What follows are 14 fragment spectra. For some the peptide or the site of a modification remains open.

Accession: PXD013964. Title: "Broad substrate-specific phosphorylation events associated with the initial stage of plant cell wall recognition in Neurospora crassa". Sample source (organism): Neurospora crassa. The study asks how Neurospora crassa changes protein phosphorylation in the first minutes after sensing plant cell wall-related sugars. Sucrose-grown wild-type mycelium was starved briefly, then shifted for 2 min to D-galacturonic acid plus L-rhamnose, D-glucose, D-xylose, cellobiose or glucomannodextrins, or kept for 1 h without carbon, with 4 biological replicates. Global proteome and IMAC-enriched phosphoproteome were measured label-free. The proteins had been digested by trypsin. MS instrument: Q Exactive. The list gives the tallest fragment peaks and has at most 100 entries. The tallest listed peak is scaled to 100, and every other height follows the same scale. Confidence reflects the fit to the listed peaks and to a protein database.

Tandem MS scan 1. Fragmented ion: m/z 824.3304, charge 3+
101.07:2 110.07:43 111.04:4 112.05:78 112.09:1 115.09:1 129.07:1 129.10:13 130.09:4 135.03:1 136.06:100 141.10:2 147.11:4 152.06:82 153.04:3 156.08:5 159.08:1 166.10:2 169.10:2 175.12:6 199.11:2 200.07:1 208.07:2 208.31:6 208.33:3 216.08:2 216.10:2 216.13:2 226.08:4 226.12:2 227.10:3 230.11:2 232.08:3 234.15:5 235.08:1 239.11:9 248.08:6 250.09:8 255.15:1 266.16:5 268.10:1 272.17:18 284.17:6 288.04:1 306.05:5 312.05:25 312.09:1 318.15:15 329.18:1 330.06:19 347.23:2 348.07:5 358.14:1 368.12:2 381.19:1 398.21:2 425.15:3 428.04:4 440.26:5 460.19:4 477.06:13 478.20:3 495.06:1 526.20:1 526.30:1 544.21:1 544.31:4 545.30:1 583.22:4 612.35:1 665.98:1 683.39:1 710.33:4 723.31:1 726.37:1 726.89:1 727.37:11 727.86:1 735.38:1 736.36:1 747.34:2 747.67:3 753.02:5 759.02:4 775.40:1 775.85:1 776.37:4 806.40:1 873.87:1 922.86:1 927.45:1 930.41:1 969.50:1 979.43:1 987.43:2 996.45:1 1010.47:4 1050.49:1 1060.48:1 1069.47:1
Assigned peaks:
y1 +K 147.11
y2 +H 284.17
y3 +N 398.21
y5 +TL 612.35
y6 +A 683.39
y8 +DE 927.45
b2 +HT 239.11
y1-H2O 129.10
y1-NH3 130.09
y2-H2O 266.16
y3-NH3 381.19
immonium Q 101.07
immonium H 110.07
immonium R-NH3 112.09
Ranked matches:
1. HTQS(ph)EDRTQVS(ph)DDEATLNHK: about even, 40%
2. HTQSEDRT(ph)QVS(ph)DDEATLNHK: less likely, 25%
3. HTQS(ph)EDRT(ph)QVSDDEATLNHK: less likely, 20%

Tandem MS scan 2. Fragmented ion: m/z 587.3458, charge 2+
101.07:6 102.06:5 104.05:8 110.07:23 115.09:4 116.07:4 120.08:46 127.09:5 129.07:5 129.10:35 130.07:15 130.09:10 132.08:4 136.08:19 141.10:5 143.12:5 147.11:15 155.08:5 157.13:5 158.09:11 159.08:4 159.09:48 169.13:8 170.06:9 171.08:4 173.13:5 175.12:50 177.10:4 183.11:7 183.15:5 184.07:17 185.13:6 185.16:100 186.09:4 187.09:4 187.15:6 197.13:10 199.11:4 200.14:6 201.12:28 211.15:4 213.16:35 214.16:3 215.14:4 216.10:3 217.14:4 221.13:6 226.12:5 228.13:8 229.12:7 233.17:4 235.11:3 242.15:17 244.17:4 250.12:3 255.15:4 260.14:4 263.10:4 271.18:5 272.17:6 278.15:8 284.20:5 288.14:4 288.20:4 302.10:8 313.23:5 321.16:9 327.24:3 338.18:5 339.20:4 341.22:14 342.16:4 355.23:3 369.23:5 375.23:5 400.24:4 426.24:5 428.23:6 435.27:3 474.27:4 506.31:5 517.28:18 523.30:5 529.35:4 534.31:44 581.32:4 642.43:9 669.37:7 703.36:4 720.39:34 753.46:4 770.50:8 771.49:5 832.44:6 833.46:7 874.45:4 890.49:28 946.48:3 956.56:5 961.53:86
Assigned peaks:
y1 +R 175.12
y2 +Y 338.18
y4 +PV 534.31
y5 +W 720.39
y7 +GL 890.49
y8 +A 961.53
b2 +VI 213.16
b3 +A 284.20
b4 +G 341.22
y1-NH3 158.09
y2-NH3 321.16
y4-NH3 517.28
y5-NH3 703.36
a2 185.16
a4 313.23
internal AG-CO 101.07
internal AG 129.07
internal IA-CO 157.13
internal PV-CO 169.13
internal IA 185.13
internal PV 197.13
internal IAG 242.15
internal IAGL 355.23
internal AGLW 428.23
immonium Y 136.08
immonium W 159.09
Ranked matches:
1. VIAGLWPVYR: almost certain, 99%

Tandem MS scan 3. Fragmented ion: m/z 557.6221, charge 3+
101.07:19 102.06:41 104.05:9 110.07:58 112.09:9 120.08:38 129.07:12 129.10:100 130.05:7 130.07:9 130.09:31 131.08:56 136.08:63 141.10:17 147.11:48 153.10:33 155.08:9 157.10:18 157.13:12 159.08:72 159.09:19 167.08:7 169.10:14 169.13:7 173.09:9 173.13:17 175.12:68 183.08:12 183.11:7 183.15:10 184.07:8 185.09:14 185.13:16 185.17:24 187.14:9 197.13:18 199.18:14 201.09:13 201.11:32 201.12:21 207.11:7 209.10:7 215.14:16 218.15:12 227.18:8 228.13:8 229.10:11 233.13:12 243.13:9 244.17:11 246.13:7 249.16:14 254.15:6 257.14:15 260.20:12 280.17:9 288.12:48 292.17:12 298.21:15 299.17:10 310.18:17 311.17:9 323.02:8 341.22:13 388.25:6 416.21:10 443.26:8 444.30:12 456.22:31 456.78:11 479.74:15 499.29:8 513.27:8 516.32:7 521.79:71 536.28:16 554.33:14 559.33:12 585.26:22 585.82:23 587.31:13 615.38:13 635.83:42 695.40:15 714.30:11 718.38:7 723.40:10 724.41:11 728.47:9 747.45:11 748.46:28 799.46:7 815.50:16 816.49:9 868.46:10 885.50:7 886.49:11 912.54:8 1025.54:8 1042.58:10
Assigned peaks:
y1 +R 175.12
y3 +IR 444.30
y4 +D 559.33
y4(2+) 280.17
y9 1042.58
y9(2+) 521.79
y10(2+) +M 587.31
y11(2+) +P 635.83
b2 +SA 159.08
b3 +E 288.12
y9-NH3 1025.54
y9-NH3(2+) 513.27
a2 131.08
immonium E 102.06
immonium M 104.05
immonium R-NH3 112.09
Ranked matches:
1. SAEIPMPASLDDIRR: almost certain, 99%

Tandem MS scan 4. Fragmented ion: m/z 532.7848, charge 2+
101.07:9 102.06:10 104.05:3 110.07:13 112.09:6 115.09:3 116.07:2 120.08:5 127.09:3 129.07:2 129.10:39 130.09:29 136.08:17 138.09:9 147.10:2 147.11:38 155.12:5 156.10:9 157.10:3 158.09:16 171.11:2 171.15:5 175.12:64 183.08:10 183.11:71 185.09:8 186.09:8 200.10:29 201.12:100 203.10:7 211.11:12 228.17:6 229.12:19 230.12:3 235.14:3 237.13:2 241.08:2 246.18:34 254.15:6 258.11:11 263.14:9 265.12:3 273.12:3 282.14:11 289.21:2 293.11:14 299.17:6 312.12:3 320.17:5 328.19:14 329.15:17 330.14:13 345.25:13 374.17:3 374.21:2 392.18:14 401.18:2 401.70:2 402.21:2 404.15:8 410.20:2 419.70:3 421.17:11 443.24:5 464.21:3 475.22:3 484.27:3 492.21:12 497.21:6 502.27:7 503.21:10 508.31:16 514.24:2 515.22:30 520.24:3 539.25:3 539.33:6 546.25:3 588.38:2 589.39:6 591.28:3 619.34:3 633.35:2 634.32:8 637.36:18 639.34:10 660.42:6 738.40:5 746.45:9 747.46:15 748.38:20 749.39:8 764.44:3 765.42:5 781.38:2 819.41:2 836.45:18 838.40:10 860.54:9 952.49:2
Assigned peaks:
y1 +K 147.11
y2 +V 246.18
y3 +V 345.25
y4 +Y 508.31
y5 +E 637.36
y6 +Q 765.42
y7 +A 836.45
b2 +EV 229.12
y1-H2O 129.10
y1-NH3 130.09
y2-H2O 228.17
y6-H2O(2+) 374.21
b2-H2O 211.11
b3-H2O 282.14
b4-H2O 410.20
b5-H2O 539.25
a1 102.06
a2 201.12
internal VAQ 299.17
internal AQE 329.15
internal EYV-H2O 374.17
internal EYV 392.18
internal QEY 421.17
internal AQEY 492.21
internal QEYV 520.24
immonium Q 101.07
immonium Y 136.08
Ranked matches:
1. EVAQEYVVK: almost certain, 99%

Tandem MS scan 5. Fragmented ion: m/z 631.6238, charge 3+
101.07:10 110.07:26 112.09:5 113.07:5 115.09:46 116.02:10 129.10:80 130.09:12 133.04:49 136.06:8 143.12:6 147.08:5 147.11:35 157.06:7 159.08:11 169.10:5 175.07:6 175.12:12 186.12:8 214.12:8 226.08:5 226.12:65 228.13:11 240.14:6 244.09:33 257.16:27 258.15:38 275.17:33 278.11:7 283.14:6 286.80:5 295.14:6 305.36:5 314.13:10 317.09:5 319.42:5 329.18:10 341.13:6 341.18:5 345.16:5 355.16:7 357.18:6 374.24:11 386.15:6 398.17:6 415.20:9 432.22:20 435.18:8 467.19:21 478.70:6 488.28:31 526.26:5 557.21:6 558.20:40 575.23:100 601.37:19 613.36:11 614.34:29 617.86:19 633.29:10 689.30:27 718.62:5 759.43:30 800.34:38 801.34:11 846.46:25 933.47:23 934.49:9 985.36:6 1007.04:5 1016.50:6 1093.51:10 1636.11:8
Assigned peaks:
y1 +K 147.11
y2 +Q 275.17
y3 +V 374.24
y4 +N 488.28
y5 +L 601.37
y7 +GT 759.43
y8 +S 846.46
y10 +C(cam)S 1093.51
b2 +KG 186.12
b4 +DN 415.20
b5 +C(cam) 575.23
b7 +PQ 800.34
y1-H2O 129.10
y1-NH3 130.09
y2-H2O 257.16
y2-NH3 258.15
b2-NH3 169.10
b3-H2O 283.14
b4-NH3 398.17
b5-H2O 557.21
b5-NH3 558.20
b15-NH3(2+) 801.34
internal TLN 329.18
internal C(cam)PQ 386.15
immonium Q 101.07
immonium C(cam) 133.04
Ranked matches:
1. KGDNC(cam)PQC(cam)SSGTLNVQK: almost certain, 99%

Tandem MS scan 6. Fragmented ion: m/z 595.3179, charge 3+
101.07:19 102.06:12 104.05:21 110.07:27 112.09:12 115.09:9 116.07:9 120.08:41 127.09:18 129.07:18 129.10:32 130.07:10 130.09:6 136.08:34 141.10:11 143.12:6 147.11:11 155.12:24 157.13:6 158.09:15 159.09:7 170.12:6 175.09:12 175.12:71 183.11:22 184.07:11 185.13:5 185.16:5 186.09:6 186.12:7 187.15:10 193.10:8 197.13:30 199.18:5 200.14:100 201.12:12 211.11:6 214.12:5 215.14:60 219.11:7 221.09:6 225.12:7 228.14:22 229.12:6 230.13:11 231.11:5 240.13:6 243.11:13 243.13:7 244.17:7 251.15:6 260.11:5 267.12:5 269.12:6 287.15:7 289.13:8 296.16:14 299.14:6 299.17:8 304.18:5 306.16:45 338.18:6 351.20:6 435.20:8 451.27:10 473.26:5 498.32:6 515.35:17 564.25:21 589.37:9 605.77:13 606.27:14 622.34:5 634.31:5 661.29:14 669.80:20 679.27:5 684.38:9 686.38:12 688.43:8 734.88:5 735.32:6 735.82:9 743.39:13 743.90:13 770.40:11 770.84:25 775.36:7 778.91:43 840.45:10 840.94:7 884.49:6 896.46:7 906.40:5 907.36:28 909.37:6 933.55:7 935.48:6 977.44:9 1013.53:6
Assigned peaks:
y1 +R 175.12
y4 +ALR 515.35
y6(2+) +AD 351.20
y8(2+) +TV 451.27
y11(2+) +NVE 622.34
y13(2+) +GA 686.38
y14(2+) +N 743.39
y15(2+) +A 778.91
b2 +NI 228.14
b3 +A 299.17
y1-NH3 158.09
y4-NH3 498.32
y6-NH3 684.38
y8-NH3 884.49
y9-NH3 1013.53
y14-NH3(2+) 734.88
y15-NH3(2+) 770.40
b2-NH3 211.11
a2 200.14
internal ANG 243.11
immonium E 102.06
immonium R-NH3 112.09
y14(2+) M+1 743.90
Ranked matches:
1. NIANGANVETVADALRR: almost certain, 99%

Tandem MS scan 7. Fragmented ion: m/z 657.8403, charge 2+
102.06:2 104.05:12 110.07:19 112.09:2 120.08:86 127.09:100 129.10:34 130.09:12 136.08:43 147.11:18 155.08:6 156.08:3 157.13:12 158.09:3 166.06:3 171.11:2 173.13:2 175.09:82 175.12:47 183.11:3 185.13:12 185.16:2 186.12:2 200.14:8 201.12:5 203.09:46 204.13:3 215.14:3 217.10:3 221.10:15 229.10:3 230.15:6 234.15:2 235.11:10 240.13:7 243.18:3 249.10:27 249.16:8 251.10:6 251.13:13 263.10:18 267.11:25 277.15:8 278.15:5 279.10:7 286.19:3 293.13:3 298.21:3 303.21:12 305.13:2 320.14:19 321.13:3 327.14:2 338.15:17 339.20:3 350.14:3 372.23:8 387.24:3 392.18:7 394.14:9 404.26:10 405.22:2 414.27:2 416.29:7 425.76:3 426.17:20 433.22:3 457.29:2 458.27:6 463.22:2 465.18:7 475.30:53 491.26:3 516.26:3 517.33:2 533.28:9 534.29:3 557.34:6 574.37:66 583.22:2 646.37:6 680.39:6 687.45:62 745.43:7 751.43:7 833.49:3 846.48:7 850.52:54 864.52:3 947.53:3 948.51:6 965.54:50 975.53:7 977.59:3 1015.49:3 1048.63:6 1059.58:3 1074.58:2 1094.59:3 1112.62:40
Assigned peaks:
y1 +R 175.12
y3 +TK 404.26
y4 +A 475.30
y5 +V 574.37
y6 +L 687.45
y7 +Y 850.52
y7(2+) 425.76
y8 +D 965.54
y9 +F 1112.62
b2 +AM 203.09
b4 +FD 465.18
y1-NH3 158.09
y2-NH3 286.19
y3-NH3 387.24
y4-H2O 457.29
y4-NH3 458.27
y5-NH3 557.34
y7-NH3 833.49
y8-H2O 947.53
y8-NH3 948.51
a2 175.09
internal VA 171.11
internal TK 230.15
internal FD-CO 235.11
internal YL-CO 249.16
internal DY-CO 251.10
internal FD 263.10
internal YL 277.15
internal DY 279.10
internal DYL 392.18
internal MFD 394.14
internal FDY 426.17
immonium M 104.05
immonium R-NH3 112.09
immonium F 120.08
immonium Y 136.08
Ranked matches:
1. AMFDYLVATKR: highly likely, 90%

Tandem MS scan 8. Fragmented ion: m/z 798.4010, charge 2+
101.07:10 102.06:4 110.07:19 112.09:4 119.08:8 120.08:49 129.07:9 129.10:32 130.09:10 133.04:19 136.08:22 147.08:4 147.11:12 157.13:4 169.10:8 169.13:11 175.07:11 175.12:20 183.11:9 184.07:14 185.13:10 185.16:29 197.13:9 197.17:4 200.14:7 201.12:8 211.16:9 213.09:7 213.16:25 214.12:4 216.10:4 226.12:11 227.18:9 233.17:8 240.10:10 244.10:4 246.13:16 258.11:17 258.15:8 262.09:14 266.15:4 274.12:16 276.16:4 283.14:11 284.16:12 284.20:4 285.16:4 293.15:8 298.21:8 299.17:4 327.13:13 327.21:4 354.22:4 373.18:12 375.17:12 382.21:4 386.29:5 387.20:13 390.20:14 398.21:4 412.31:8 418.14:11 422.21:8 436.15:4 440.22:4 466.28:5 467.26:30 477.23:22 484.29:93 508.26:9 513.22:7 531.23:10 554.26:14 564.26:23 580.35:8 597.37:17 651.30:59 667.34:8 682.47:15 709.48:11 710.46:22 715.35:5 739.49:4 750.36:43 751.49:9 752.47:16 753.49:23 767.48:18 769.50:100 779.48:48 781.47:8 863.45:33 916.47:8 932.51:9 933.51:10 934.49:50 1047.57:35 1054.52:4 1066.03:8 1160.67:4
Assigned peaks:
y1 +K 147.11
y2 +E 276.16
y3 +N 390.20
y4 +S 477.23
y5 +S 564.26
y6 +S 651.30
y7 +V 750.36
y8 +L 863.45
y9 +A 934.49
y10 +L 1047.57
y11 +L 1160.67
b2 +SS 175.07
b4 +TC(cam) 436.15
y1-H2O 129.10
y1-NH3 130.09
y2-H2O 258.15
y3-NH3 373.18
y9-H2O 916.47
b3-H2O 258.11
b4-H2O 418.14
b5-H2O 531.23
b7-H2O 715.35
a2 147.08
internal ALV 284.20
internal LLA 298.21
internal TC(cam)L 375.17
immonium E 102.06
immonium C(cam) 133.04
Ranked matches:
1. SSTC(cam)LLALVSSSNEK: almost certain, 99%

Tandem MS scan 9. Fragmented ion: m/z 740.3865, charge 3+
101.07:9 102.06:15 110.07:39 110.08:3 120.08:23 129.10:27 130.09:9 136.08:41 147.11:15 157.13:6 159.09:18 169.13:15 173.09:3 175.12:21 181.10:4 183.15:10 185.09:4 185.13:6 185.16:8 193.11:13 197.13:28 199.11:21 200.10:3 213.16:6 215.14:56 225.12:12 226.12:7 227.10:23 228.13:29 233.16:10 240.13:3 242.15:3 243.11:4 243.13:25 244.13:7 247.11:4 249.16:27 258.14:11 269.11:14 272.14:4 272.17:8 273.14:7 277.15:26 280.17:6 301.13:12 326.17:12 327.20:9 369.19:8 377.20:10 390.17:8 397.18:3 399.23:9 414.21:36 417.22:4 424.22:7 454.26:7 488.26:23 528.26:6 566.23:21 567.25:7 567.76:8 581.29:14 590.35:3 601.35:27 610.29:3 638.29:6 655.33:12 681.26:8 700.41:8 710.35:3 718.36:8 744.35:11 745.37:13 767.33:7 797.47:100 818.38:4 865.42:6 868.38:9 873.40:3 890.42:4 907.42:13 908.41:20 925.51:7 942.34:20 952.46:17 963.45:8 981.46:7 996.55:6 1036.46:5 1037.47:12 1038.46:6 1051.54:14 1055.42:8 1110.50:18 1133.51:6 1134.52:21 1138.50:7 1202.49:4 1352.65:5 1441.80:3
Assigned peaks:
y1 +R 175.12
y3 +QN 417.22
y4 +A 488.26
y5 +L 601.35
y6 +V 700.41
y7 +P 797.47
y7(2+) 399.23
y8 +Q 925.51
y9 +A 996.55
b3 +GSL 258.14
b6 +NEH 638.29
b7 +E 767.33
b8 +T 868.38
b9 +I 981.46
b10 +E 1110.50
y2-NH3 272.14
b3-H2O 240.13
b9-H2O 963.45
a6 610.29
immonium Q 101.07
immonium E 102.06
immonium H 110.07
Ranked matches:
1. GSLNEHETIELAQPVLAQNR: almost certain, 99%

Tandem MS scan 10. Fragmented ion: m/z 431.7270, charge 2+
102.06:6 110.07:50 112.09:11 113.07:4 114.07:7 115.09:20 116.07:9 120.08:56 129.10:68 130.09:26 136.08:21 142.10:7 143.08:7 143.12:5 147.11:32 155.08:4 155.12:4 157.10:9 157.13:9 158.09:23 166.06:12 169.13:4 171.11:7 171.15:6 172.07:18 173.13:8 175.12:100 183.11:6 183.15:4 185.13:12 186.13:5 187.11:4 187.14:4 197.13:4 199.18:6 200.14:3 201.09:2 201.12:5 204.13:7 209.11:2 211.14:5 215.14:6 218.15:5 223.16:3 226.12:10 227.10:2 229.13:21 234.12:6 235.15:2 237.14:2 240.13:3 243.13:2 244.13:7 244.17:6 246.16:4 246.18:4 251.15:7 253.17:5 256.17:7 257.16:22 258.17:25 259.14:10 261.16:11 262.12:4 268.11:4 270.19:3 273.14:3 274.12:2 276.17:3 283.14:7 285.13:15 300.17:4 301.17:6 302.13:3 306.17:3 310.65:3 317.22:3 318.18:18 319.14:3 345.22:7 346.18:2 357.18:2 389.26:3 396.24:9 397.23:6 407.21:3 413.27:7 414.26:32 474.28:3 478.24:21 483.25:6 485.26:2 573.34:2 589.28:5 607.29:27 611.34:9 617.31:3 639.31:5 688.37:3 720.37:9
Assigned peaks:
y1 +R 175.12
y2 +T 276.17
y3 +M 407.21
y4 +A 478.24
y5 +E 607.29
y6 +I 720.37
b2 +AA 143.08
b3 +I 256.17
y1-NH3 158.09
y2-NH3 259.14
y5-H2O 589.28
a2 115.09
immonium E 102.06
immonium R-NH3 112.09
Ranked matches:
1. AAIEAMTR: almost certain, 99%

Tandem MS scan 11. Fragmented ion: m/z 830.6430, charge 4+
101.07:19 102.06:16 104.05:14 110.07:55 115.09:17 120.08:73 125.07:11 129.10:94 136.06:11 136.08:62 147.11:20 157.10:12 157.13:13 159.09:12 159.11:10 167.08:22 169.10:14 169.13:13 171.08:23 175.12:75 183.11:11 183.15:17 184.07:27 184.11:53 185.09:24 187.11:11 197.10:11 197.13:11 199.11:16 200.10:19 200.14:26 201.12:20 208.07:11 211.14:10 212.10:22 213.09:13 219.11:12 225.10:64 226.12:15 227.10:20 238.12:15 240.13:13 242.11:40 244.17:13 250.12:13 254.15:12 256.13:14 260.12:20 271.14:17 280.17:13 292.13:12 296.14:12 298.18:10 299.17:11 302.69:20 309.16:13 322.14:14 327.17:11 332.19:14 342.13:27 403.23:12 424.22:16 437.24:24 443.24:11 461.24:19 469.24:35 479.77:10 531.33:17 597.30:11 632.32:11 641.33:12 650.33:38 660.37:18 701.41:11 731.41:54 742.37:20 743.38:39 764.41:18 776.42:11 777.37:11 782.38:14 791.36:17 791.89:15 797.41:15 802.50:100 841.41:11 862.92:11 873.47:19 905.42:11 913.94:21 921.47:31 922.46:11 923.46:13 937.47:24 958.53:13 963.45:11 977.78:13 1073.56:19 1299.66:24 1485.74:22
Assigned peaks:
y1 +R 175.12
y8 937.47
y8(2+) 469.24
b2 +NP 212.10
b3 +P 309.16
b25(3+) 905.42
y7-CH4SO 776.42
y8-CH4SO 873.47
y8-CH4SO(2+) 437.24
b3-NH3 292.13
b9-NH3 791.36
b18-NH3(2+) 923.46
a2 184.11
internal PSA-H2O 238.12
internal PSA 256.13
internal AAQ 271.14
internal PSL-H2O 280.17
internal PSL 298.18
internal PSAA 327.17
internal PPSAA 424.22
immonium Q 101.07
immonium M 104.05
immonium H 110.07
immonium Y 136.08
Ranked matches:
1. NPPSAAQAAMPSLKPYHTQS(ph)PQPPHM(ox)NVAR: less likely, 30%
2. NPPSAAQAAMPSLKPY(ph)HTQSPQPPHM(ox)NVAR: less likely, 10%
3. NPPSAAQAAMPS(ph)LKPYHTQSPQPPHM(ox)NVAR: less likely, 5%
4. NPPSAAQAAMPSLKPYHT(ph)QSPQPPHM(ox)NVAR: less likely, 5%

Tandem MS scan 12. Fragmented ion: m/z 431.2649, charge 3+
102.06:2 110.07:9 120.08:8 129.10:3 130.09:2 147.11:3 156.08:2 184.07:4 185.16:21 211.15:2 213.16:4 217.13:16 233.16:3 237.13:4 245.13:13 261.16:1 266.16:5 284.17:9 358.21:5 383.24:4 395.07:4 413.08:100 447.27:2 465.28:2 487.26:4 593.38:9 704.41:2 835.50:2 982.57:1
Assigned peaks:
y1 +K 147.11
y2 +H 284.17
y3 +V 383.24
y5 +PL 593.38
y7 +LE 835.50
y8 +F 982.57
b2 +LV 213.16
y1-H2O 129.10
y1-NH3 130.09
y2-H2O 266.16
y6-H2O 704.41
a2 185.16
internal PFL 358.21
internal PLVH 447.27
internal PFLE 487.26
immonium E 102.06
immonium H 110.07
immonium F 120.08
Ranked matches:
1. LVPFLEPLVHK: almost certain, 99%

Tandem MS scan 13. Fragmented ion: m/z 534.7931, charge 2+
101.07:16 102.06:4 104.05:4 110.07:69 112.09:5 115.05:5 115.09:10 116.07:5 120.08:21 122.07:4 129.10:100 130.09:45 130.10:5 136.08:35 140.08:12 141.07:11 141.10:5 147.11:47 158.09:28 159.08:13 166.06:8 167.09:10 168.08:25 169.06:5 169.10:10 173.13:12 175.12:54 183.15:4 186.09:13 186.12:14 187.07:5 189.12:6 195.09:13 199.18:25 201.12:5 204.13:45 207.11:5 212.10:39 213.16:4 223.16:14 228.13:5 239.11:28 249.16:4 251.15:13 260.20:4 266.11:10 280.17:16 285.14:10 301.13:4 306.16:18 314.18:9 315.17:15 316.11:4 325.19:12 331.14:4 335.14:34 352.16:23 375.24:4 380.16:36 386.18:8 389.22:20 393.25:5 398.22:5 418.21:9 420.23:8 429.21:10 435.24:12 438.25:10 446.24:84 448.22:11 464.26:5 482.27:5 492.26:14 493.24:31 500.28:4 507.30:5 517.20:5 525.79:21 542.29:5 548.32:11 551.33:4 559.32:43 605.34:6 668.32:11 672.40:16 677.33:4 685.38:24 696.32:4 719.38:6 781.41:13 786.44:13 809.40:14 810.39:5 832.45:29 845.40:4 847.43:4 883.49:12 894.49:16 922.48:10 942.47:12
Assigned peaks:
y1 +K 147.11
y2 +G 204.13
y4 +GQ 389.22
y5 +G 446.24
y6 +L 559.32
y6(2+) 280.17
y7 +L 672.40
y8 +N 786.44
y9 +P 883.49
b2 +QG 186.09
b10 922.48
y1-H2O 129.10
y1-NH3 130.09
y2-H2O 186.12
y3-H2O 314.18
y3-NH3 315.17
y5-NH3 429.21
y6-NH3 542.29
b2-H2O 168.08
b2-NH3 169.06
b3-NH3 266.11
b4-NH3 380.16
b5-H2O 492.26
b5-NH3 493.24
b6-H2O 605.34
b8-H2O 719.38
a1 101.07
a2 158.09
precursor-H2O(2+) 525.79
internal LGG 228.13
internal PNL 325.19
Ranked matches:
1. QGPNLLGGQGK: almost certain, 99%

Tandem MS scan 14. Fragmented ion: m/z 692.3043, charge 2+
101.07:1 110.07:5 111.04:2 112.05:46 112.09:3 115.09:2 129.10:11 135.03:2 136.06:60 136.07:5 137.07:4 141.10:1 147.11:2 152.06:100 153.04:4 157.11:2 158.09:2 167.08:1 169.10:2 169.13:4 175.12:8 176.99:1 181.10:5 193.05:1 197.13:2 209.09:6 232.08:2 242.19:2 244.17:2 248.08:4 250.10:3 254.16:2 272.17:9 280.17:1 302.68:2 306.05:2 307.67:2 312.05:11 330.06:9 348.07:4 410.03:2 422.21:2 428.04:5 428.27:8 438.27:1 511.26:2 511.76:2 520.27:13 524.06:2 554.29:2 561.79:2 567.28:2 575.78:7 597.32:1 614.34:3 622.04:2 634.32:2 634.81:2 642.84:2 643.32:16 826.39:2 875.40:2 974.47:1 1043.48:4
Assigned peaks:
y1 +R 175.12
y2 +P 272.17
y3 +R 428.27
y5 +AD 614.34
y5(2+) 307.67
y7(2+) +ND 422.21
y9(2+) +PV 520.27
y1-H2O 157.11
y1-NH3 158.09
y2-H2O 254.16
y5-NH3 597.32
y7-NH3 826.39
y9-H2O(2+) 511.26
y9-NH3(2+) 511.76
y10-H3PO4(2+) 561.79
precursor-H3PO4(2+) 643.32
immonium R-NH3 112.09
immonium Y 136.07
Ranked matches:
1. YT(ph)PVNDADRPR: almost certain, 98%